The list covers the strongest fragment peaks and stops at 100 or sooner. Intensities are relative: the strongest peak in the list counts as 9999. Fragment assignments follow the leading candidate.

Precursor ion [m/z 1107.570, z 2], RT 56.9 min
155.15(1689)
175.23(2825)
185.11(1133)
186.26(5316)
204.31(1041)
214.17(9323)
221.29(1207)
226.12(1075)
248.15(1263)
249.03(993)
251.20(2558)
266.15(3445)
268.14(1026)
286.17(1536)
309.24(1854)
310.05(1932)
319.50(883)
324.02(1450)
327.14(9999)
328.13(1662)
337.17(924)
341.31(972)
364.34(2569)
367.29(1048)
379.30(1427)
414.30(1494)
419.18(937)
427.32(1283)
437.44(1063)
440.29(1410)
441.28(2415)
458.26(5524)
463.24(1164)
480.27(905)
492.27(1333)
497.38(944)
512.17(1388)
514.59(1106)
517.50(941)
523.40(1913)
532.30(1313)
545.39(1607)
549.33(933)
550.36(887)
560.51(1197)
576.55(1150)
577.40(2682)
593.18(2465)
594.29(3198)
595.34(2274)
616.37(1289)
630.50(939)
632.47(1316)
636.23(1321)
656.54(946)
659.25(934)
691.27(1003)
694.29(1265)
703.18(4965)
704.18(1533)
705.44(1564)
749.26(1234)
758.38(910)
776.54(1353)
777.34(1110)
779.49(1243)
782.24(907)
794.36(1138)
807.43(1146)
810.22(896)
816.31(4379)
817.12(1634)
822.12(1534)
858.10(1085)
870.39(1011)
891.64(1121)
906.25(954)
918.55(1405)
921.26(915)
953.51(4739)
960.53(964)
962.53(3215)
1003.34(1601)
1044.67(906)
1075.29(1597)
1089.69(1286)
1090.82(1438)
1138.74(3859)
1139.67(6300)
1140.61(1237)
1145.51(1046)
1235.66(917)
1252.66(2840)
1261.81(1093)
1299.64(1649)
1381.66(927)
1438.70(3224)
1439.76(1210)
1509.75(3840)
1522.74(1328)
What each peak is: b3 = 327.14; b2 = 214.17; y10 = 1139.67; y4 = 458.26; a2 = 186.26; y7 = 703.18; y9 = 953.51; y8 = 816.31; y14 = 1509.75; y13 = 1438.70; b9 = 962.53; y11 = 1252.66; y1 = 175.23; b5 = 577.40; y4-17 = 441.28; b3-18 = 309.24; y8 13C = 817.12; y5 = 545.39; b6 = 705.44; y7 13C = 704.18; b4 = 440.29; b7 = 776.54; y6 = 616.37; y10 13C = 1140.61; y13 13C = 1439.76; b11 = 1261.81; a5 = 549.33; y12 = 1381.66; y11-17 = 1235.66; b7-18 = 758.38
Top hit: NVLLHQAGEIWHISASPADR (0.99)
PTMs: none
Formula: C98H152N30O29
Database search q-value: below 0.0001
Neutral mass: 2213.125 Da

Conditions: The sample under study is from Homo sapiens. Protein digestion was performed with trypsin. The instrument in this experiment was Q Exactive HF; ions were fragmented by HCD. Fragments were measured at unit resolution, so match them within 0.5 m/z.